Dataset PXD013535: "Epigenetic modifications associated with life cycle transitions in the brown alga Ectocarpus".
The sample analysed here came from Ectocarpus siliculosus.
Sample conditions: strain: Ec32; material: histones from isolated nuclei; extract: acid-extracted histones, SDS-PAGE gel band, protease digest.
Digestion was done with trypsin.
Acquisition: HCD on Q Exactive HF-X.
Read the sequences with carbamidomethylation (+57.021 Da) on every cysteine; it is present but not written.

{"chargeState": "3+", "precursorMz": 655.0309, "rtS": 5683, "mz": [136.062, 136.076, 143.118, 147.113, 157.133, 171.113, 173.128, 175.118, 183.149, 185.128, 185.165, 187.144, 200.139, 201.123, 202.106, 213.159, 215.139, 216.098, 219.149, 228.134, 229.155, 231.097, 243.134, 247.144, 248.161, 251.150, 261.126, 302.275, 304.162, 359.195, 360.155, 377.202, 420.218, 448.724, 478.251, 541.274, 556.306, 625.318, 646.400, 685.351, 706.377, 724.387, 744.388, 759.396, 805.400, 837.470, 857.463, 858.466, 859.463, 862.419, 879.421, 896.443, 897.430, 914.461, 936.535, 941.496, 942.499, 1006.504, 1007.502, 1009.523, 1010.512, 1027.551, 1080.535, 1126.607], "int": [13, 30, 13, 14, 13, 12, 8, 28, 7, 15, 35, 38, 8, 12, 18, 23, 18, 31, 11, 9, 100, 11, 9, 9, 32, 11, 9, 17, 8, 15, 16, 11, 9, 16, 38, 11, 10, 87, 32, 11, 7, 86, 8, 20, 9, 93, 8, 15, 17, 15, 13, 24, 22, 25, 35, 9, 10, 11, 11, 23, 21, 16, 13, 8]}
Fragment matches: 143.118 -> GL-CO internal; 147.113 -> y1; 171.113 -> GL internal; 185.165 -> LV-CO internal; 187.144 -> a2; 200.139 -> LN-CO internal; 213.159 -> LV internal; 215.139 -> b2; 219.149 -> VF-CO internal; 228.134 -> LN internal; 231.097 -> TE internal; 243.134 -> LE internal; 247.144 -> VF internal; 248.161 -> y2; 304.162 -> y5-H2O++; 359.195 -> y3-H2O; 377.202 -> y3; 478.251 -> y4; 556.306 -> b5; 625.318 -> y5; 685.351 -> b6; 706.377 -> y6-H2O; 724.387 -> y6; 837.470 -> y7; 896.443 -> b9-H2O; 897.430 -> b9-NH3; 914.461 -> b9; 936.535 -> y8; 1009.523 -> b10-H2O; 1010.512 -> b10-NH3; 1027.551 -> b10; 1126.607 -> b11
Interpretation: TLNNLEATGLVLVFTETK (firm)
Mods: none
Elemental formula: C88H147N21O29
Calculated monoisotopic mass: 1962.0674 Da
Matched intensity: 58%
Cleavages seen: 12 of 17
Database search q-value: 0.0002
Protein: RNA helicase (Esi_0186_0022, D8LH21)
Organism: Ectocarpus siliculosus
Neutral mass: 1962.071 Da
Residues the ladder does not order: T1-L2, N3-L5, A7-G9